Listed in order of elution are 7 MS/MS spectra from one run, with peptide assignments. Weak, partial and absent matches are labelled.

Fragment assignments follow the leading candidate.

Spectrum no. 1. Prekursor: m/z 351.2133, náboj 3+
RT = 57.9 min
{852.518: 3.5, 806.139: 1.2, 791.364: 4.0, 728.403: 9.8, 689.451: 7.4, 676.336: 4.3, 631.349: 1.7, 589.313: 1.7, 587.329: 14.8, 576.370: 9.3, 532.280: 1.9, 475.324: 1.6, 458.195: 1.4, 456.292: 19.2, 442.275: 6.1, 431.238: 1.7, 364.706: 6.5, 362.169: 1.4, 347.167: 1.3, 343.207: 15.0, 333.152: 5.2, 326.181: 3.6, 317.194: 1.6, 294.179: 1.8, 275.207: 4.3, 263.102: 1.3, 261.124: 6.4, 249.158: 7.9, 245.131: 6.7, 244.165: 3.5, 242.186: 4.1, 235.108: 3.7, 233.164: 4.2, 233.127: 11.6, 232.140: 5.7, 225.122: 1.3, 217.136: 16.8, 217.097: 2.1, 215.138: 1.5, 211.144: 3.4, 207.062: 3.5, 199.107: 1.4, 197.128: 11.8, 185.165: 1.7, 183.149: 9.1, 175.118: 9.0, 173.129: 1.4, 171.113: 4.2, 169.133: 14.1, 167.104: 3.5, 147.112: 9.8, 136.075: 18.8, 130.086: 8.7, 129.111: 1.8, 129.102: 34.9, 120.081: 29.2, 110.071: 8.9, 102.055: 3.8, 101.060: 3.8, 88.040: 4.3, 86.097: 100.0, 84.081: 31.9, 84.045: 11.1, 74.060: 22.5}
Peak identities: [(147.11, "y1 +K"), (74.06, "y1++"), (275.21, "y2 +K"), (475.32, "y4 +SL"), (576.37, "y5 +T"), (689.45, "y6 +L"), (852.52, "y7 +Y"), (317.19, "y8+++ +P"), (199.11, "b2 +TP"), (362.17, "b3 +Y"), (129.10, "y1-H2O"), (130.09, "y1-NH3"), (171.11, "a2"), (84.08, "K-NH3 immonium"), (86.10, "L/I immonium"), (136.08, "Y immonium")]
Suggested sequence: TPYLTSLKK selected as M+1
Conf.: secure
Organism: Saccharomyces cerevisiae

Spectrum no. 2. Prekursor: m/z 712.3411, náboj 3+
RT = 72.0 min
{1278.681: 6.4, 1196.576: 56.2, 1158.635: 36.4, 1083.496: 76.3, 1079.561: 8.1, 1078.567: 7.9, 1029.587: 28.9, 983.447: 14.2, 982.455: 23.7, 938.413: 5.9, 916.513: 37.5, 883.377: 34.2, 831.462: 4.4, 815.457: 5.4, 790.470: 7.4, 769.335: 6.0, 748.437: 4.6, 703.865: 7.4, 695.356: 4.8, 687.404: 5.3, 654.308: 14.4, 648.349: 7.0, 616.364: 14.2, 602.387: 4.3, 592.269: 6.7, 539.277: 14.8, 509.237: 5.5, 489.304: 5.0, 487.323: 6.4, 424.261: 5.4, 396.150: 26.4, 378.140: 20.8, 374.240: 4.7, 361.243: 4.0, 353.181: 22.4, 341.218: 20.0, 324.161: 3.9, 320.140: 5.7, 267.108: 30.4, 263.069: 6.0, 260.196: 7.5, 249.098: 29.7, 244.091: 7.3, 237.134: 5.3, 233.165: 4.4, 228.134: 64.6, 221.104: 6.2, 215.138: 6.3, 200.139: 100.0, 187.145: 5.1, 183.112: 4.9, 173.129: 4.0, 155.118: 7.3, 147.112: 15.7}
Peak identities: [(147.11, "y1 +K"), (260.20, "y2 +I"), (361.24, "y3 +T"), (489.30, "y4 +Q"), (602.39, "y5 +L"), (790.47, "y7 +ST"), (1078.57, "y10 +SSN"), (1278.68, "y12 +SI"), (244.09, "b3 +GAD"), (1079.56, "y10 isotope")]
Suggested sequence: GADM[+15.9949]NDVHSISSNSTLQTIK selected as M+1
Conf.: probable
Organism: Saccharomyces cerevisiae

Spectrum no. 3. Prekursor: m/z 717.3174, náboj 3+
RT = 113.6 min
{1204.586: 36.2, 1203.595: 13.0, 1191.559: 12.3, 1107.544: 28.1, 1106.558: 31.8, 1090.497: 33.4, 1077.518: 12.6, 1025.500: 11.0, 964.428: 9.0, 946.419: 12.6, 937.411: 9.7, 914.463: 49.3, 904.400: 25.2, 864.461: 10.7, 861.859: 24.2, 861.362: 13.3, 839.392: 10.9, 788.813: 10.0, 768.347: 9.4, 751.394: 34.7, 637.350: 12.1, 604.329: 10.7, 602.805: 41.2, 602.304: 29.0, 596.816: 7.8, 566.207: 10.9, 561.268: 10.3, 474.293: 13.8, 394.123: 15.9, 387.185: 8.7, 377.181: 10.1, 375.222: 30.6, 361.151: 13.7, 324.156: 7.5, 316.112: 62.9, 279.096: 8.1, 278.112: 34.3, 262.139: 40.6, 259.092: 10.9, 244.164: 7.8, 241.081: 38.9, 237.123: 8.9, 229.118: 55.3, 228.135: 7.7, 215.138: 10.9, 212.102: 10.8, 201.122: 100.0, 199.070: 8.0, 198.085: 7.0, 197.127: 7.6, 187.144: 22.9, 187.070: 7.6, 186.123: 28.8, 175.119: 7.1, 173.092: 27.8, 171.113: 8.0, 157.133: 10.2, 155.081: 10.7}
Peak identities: [(262.14, "y2 +DK"), (375.22, "y3 +I"), (474.29, "y4 +V"), (637.35, "y5 +Y"), (751.39, "y6 +N"), (914.46, "y7 +Y"), (1077.52, "y8 +Y"), (1191.56, "y9 +N"), (173.09, "b2 +AT"), (566.21, "b5 +YDD"), (155.08, "b2-H2O"), (377.18, "internal NYV"), (394.12, "internal YDD")]
Suggested sequence: ATYDDYQTNYYNYVIDK selected as M+1
Conf.: secure
Organism: Saccharomyces cerevisiae

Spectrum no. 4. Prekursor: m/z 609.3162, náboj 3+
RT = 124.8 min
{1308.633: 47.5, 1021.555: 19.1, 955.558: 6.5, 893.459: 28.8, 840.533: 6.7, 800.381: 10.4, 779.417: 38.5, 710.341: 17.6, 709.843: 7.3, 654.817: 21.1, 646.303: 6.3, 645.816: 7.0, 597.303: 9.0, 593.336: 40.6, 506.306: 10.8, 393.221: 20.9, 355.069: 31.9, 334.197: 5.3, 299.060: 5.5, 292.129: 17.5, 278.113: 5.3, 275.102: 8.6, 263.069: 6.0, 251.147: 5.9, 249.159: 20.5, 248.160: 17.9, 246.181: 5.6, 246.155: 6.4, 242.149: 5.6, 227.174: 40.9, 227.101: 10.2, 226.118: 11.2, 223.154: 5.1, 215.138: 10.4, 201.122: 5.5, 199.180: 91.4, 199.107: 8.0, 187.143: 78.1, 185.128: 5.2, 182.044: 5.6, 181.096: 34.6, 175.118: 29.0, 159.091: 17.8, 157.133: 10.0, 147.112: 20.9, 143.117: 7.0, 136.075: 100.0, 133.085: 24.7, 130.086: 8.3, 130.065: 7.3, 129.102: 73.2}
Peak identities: [(175.12, "y1 +R"), (246.16, "y2 +A"), (393.22, "y3 +F"), (506.31, "y4 +I"), (593.34, "y5 +S"), (779.42, "y6 +W"), (893.46, "y7 +N"), (1021.56, "y8 +K"), (597.30, "y10++ +GD"), (1308.63, "y11 +N[+0.9840]"), (654.82, "y11++"), (800.38, "y13++ +YQ"), (227.17, "b2 +IL"), (645.82, "y11-H2O++"), (646.30, "y11-NH3++"), (709.84, "y12-H2O++"), (199.18, "a2"), (201.12, "internal SI"), (292.13, "internal YQ"), (136.08, "Y immonium"), (159.09, "W immonium")]
Suggested sequence: ILYQN[+0.9840]GDKNWSIFAR
Conf.: probable
Precursor mass error: +6.0 ppm | Organism: Saccharomyces cerevisiae

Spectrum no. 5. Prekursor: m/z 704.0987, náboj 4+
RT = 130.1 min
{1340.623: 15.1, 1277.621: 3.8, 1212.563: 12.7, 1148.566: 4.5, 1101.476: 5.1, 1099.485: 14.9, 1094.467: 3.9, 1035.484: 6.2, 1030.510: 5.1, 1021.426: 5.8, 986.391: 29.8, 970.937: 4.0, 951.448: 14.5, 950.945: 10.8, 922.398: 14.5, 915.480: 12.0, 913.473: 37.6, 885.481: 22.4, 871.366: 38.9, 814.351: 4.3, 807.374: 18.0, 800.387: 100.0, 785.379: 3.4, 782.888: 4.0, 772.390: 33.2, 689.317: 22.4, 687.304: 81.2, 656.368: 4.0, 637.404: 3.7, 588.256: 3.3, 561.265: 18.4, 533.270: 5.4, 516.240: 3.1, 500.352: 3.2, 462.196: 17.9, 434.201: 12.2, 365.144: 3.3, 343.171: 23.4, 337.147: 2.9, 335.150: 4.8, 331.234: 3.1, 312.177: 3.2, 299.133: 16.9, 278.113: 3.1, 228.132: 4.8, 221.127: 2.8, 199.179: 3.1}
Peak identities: [(312.18, "y2 +HR"), (588.26, "y4 +EM[+15.9949]"), (814.35, "y6 +PE"), (871.37, "y7 +G"), (986.39, "y8 +D"), (1099.49, "y9 +I"), (1212.56, "y10 +L"), (1340.62, "y11 +Q"), (950.95, "y16++"), (343.17, "b3 +RAN[+0.9840]"), (687.30, "b7"), (800.39, "b8 +I"), (913.47, "b9 +I"), (807.37, "y7-CH4SO"), (922.40, "y8-CH4SO"), (1035.48, "y9-CH4SO"), (1148.57, "y10-CH4SO"), (335.15, "b7-H2O++"), (772.39, "a8"), (885.48, "a9"), (228.13, "internal VQ"), (278.11, "internal NY"), (299.13, "internal PSN"), (365.14, "internal SNY"), (462.20, "internal PSNY"), (561.27, "internal PSNYV"), (951.45, "y16++ isotope")]
Suggested sequence: RAN[+0.9840]GETGIIPSNYVQLIDGPEEM[+15.9949]HR
Conf.: probable
Precursor mass error: +7.3 ppm | Organism: Saccharomyces cerevisiae

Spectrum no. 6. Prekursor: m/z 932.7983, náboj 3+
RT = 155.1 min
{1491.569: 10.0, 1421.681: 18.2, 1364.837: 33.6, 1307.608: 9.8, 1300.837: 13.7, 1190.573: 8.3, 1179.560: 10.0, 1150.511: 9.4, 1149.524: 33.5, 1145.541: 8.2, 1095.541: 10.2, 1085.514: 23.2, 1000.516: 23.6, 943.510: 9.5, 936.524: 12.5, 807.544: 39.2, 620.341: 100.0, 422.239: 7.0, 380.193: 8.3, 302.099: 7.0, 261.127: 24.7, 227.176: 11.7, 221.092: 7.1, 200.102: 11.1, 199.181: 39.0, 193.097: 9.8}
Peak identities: [(943.51, "y9"), (1000.52, "y10 +G"), (1149.52, "y11 +C[+45.9877]"), (380.19, "b3 +EHL"), (1179.56, "b11"), (1307.61, "b12 +Q"), (936.52, "y10-CH4SO")]
Suggested sequence: EHLPAATMDNVQILIC[+45.9877]GPPAM[+15.9949]VASVR selected as M+1
Conf.: uncertain

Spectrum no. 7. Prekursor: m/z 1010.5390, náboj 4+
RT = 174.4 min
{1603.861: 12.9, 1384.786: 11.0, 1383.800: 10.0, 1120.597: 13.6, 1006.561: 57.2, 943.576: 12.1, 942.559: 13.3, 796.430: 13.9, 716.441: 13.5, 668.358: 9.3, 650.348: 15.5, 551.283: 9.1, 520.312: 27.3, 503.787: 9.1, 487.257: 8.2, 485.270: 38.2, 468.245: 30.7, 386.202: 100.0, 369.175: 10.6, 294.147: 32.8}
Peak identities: [(294.15, "y2 +M[+15.9949]K"), (520.31, "y4 +LI"), (796.43, "y6 +FE"), (1006.56, "y8 +PI"), (503.79, "y8++"), (1120.60, "y9 +N"), (386.20, "b4"), (485.27, "b5 +V"), (942.56, "y8-CH4SO"), (369.18, "b4-NH3"), (468.25, "b5-NH3"), (487.26, "internal PIFE"), (668.36, "internal PLEQTV")]
Suggested sequence: NSALVPLEQTVPALLAHLPLNTGFEEYNPIFELIM[+15.9949]K selected as M+1
Conf.: uncertain

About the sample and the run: The origin of the sample is Saccharomyces cerevisiae. Experimental condition: material: whole cell lysate, affinity pulldown eluate; medium: YPD; time: mid-exponential phase. The sample was digested using trypsin. Tandem mass spectra were obtained on Q Exactive.